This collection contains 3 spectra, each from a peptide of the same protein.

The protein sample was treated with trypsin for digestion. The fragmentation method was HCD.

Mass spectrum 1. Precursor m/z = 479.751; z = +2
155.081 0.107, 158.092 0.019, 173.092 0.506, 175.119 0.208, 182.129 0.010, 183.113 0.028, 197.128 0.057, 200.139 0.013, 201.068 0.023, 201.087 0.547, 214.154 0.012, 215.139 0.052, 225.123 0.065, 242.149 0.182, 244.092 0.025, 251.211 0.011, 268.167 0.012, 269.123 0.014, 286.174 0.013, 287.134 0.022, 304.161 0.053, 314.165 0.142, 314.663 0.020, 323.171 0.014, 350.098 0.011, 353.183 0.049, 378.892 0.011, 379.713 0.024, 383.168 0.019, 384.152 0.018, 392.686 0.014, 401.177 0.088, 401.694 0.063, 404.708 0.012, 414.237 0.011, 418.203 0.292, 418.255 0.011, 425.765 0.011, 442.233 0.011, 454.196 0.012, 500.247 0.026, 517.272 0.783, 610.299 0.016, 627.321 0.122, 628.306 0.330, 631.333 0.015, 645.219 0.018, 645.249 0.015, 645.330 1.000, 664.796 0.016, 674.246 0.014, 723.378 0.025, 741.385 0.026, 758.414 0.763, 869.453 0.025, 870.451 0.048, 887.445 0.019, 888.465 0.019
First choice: AEIQVNER 0.99
What each peak is: {"y1-NH3": 158.092, "a2": 173.092, "y1": 175.119, "b2": 201.087, "internal-IQ-CO": 214.154, "internal-IQ": 242.149, "internal-NE": 244.092, "a3": 286.174, "y2-NH3": 287.134, "y2": 304.161, "y5(2+)": 323.171, "y6(2+)": 379.713, "y3-NH3": 401.177, "a4": 414.237, "y3": 418.203, "b4": 442.233, "y4-NH3": 500.247, "y4": 517.272, "y5-H2O": 627.321, "y5-NH3": 628.306, "y5": 645.330, "y6-NH3": 741.385, "y6": 758.414, "y7-H2O": 869.453}

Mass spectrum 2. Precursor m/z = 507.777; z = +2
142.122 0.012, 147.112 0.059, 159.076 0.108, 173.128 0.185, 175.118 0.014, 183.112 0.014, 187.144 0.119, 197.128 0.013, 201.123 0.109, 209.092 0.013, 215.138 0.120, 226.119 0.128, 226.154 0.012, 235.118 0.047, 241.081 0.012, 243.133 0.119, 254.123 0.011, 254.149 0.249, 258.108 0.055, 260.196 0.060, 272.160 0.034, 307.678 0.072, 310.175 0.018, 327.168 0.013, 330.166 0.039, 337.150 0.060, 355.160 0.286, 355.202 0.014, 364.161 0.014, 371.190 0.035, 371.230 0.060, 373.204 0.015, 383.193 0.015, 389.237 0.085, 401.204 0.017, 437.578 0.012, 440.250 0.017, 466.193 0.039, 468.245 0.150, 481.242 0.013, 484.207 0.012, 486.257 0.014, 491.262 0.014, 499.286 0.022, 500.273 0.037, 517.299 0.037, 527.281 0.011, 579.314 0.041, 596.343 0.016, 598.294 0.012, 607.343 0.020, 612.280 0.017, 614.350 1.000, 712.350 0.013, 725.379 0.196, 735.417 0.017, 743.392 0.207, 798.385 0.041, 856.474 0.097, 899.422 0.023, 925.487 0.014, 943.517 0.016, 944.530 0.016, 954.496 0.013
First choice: ASLEPQELK 0.99
What each peak is: {"y1": 147.112, "b2": 159.076, "internal-SL-CO": 173.128, "internal-SL-H2O": 183.112, "internal-SL": 201.123, "internal-LE-CO": 215.138, "internal-PQ": 226.119, "internal-LE": 243.133, "b3-H2O": 254.149, "internal-QE": 258.108, "y2": 260.196, "b3": 272.160, "y5(2+)": 307.678, "internal-SLE": 330.166, "internal-EPQ-H2O": 337.150, "internal-EPQ": 355.160, "internal-QEL": 371.190, "y3-H2O": 371.230, "a4": 373.204, "b4-H2O": 383.193, "y3": 389.237, "b4": 401.204, "internal-LEPQ": 468.245, "y4-H2O": 499.286, "y4-NH3": 500.273, "y4": 517.299, "y5-H2O": 596.343, "y5": 614.350, "y6-H2O": 725.379, "y6": 743.392, "y7": 856.474, "y8-H2O": 925.487, "y8": 943.517}

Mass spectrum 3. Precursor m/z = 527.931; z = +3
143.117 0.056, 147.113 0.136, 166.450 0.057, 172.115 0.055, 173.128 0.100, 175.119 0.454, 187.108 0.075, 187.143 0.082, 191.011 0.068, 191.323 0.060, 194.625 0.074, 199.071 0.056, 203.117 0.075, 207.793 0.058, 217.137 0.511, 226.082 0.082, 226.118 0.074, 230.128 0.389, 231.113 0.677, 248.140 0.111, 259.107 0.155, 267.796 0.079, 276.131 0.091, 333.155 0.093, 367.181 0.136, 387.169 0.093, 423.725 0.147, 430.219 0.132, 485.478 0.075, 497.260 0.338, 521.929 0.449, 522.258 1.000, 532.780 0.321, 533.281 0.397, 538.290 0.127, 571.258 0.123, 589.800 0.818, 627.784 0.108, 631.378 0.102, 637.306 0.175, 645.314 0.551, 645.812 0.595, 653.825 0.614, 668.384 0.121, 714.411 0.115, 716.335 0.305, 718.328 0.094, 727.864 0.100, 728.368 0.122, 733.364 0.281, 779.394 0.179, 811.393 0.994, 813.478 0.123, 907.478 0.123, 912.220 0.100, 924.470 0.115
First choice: QFQNAFISEEGRR 0.99
What each peak is: {"y1": 175.119, "y3(2+)": 194.625, "a2": 248.140, "b2-NH3": 259.107, "b2": 276.131, "internal-NAF": 333.155, "y6(2+)": 367.181, "b3-NH3": 387.169, "y7(2+)": 423.725, "y8(2+)": 497.260, "precursor-H2O(3+)": 521.929, "precursor-NH3(3+)": 522.258, "y9(2+)": 532.780, "y9(2+) iso1": 533.281, "b5-H2O": 571.258, "y10(2+)": 589.800, "y11-NH3(2+)": 645.314, "y11-NH3(2+) iso1": 645.812, "y11(2+)": 653.825, "y6-NH3": 716.335, "b6-H2O": 718.328, "y6": 733.364}

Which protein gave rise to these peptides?
Putative N-acetylneuraminic acid synthetase (neuB, Q6MMF1, Bdellovibrio bacteriovorus).

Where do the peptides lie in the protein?
QFQNAFISEEGRR (172-184), ASLEPQELK (262-270), AEIQVNER (309-316).

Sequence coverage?
30 of 356 residues (8%).